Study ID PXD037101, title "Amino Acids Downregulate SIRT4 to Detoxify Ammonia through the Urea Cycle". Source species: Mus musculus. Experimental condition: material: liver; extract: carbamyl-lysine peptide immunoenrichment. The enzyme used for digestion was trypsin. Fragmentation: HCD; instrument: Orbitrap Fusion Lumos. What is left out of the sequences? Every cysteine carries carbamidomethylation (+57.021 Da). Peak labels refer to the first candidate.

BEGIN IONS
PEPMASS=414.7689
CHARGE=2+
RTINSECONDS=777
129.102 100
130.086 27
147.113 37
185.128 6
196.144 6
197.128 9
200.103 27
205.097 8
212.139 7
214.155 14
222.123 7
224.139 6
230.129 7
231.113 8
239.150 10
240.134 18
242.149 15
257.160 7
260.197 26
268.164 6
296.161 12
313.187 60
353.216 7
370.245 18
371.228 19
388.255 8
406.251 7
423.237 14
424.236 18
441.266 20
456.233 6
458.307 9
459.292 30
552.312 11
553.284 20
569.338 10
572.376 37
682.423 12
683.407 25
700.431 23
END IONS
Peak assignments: y1-H2O at 129.102, y1-NH3 at 130.086, y1 at 147.113, int. LA at 185.128, int. AQ at 200.103, b4-H2O^2 at 212.139, int. QL-CO at 214.155, b2-H2O at 239.150, b2-NH3 at 240.134, int. QL at 242.149, b2 at 257.160, y2 at 260.197, int. QLA at 313.187, b3-NH3 at 353.216, b3 at 370.245, y3-NH3 at 371.228, y3 at 388.255, p-NH3^2 at 406.251, y4 at 459.292, b5-NH3 at 552.312, b5 at 569.338, y5 at 572.376, b6 at 682.423, y6-NH3 at 683.407, y6 at 700.431
Best hit: KQLAQIK - near certain
PTMs: none
Theoretical neutral mass: 827.5229 Da
Error: +0.4 ppm
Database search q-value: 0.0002
Source protein: Transitional endoplasmic reticulum ATPase (Vcp, Q01853)
Position in protein: 211-217
Organism: Mus musculus
Neutral mass: 827.523 Da
Residues whose order the peaks leave open: none